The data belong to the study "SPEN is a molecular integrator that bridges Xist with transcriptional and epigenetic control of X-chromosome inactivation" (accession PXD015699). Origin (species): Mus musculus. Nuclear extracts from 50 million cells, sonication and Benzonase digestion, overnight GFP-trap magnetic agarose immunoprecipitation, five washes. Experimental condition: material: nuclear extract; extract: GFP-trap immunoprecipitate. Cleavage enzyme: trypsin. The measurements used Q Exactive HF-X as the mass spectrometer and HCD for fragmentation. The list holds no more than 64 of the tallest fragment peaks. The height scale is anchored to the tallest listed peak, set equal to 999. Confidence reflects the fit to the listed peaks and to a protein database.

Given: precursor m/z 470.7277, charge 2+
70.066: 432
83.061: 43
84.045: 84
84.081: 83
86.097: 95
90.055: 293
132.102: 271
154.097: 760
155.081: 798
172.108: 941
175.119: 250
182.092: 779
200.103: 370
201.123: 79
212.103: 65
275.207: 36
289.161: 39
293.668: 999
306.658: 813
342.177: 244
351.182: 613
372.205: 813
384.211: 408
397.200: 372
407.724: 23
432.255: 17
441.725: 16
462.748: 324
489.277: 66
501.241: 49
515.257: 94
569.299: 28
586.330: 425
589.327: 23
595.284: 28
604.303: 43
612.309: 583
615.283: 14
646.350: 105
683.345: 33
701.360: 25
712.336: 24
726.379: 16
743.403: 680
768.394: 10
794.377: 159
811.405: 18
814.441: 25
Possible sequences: {"DLPNPDNR": 0.90}
Modified residues: none
Molecular formula: C38H61N13O15
Monoisotopic mass: 939.4410 Da
Matched intensity: 8%
Protein match: Transcription factor 20 (Tcf20, Q9EPQ8)
Peak annotations:
70.066: 432 <imm. P>
83.061: 43 <?>
84.045: 84 <?>
84.081: 83 <?>
86.097: 95 <imm. L/I>
90.055: 293 <?>
132.102: 271 <?>
154.097: 760 <?>
155.081: 798 <?>
172.108: 941 <?>
175.119: 250 <y1>
182.092: 779 <?>
200.103: 370 <?>
201.123: 79 <a2>
212.103: 65 <?>
275.207: 36 <?>
289.161: 39 <y2>
293.668: 999 <?>
306.658: 813 <?>
342.177: 244 <?>
351.182: 613 <?>
372.205: 813 <?>
384.211: 408 <?>
397.200: 372 <?>
407.724: 23 <?>
432.255: 17 <?>
441.725: 16 <?>
462.748: 324 <?>
489.277: 66 <?>
501.241: 49 <y4>
515.257: 94 <?>
569.299: 28 <?>
586.330: 425 <?>
589.327: 23 <?>
595.284: 28 <?>
604.303: 43 <?>
612.309: 583 <?>
615.283: 14 <y5>
646.350: 105 <?>
683.345: 33 <?>
701.360: 25 <?>
712.336: 24 <y6>
726.379: 16 <?>
743.403: 680 <?>
768.394: 10 <?>
794.377: 159 <?>
811.405: 18 <?>
814.441: 25 <?>